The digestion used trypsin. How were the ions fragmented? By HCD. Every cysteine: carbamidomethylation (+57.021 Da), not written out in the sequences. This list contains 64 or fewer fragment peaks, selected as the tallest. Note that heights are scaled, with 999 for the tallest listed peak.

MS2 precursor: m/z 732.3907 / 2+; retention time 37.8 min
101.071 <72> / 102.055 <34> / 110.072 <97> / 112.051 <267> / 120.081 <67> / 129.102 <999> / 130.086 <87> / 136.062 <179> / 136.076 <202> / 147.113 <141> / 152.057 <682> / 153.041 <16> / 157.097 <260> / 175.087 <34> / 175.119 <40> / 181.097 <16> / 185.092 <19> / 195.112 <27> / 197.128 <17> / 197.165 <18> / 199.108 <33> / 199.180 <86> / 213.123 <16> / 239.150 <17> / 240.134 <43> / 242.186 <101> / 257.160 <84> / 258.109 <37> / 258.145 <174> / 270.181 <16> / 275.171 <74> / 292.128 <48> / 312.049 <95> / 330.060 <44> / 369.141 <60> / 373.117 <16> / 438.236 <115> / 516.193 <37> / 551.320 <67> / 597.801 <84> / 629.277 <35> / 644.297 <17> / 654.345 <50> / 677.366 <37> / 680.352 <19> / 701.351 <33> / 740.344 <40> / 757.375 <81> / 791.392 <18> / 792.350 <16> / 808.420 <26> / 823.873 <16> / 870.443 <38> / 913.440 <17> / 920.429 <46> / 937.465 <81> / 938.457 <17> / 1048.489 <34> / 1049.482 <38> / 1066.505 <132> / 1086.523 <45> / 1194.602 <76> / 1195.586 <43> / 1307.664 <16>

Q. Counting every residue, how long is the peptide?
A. 11 amino acid residues.

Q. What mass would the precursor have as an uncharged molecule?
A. Mass (neutral) 1462.767 Da, computed as (m/z − 1.00728) × 2.

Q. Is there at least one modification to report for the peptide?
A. Yes, the following: carbamylation on the N-terminus.

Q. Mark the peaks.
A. immonium Q = 101.071, immonium E = 102.055, a1 = 129.102, y1-NH3 = 130.086, immonium Y = 136.076, y1 = 147.113, b1 = 157.097, a2 = 242.186, y2-H2O = 257.160, EQ internal = 258.109, y2-NH3 = 258.145, b2 = 270.181, y2 = 275.171, YQ internal = 292.128, y3 = 438.236, EEQE internal = 516.193, y4 = 551.320, y9 2+ = 597.801, y10 2+ = 654.345, y6-NH3 = 791.392, y6 = 808.420, y7-NH3 = 920.429, y7 = 937.465, y8-H2O = 1048.489, y8-NH3 = 1049.482, y8 = 1066.505, y9 = 1194.602

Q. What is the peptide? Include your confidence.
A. [Carbamyl]-ILKEEQELYQK
Certainty: 99%

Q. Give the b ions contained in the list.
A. b1 and b2.

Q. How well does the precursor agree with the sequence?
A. Error +0.1 ppm vs. calculated m/z 732.3907.